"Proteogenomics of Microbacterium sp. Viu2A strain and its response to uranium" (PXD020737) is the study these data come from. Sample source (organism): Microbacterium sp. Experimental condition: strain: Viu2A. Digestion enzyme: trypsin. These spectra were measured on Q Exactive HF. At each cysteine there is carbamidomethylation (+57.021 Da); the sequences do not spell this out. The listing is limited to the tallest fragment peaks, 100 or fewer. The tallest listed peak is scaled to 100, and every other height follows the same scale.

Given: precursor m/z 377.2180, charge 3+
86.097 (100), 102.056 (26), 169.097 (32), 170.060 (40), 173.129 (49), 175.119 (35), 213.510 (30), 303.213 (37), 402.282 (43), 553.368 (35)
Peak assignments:
  86.097 imm L/I
  102.056 imm E
  175.119 y1
  303.213 y2
Matches:
  TTERELPKR: probable
Monoisotopic mass: 1128.6251 Da | Error: +6.2 ppm | Bond coverage: 2 of 8 | Observed mass: 1128.632 Da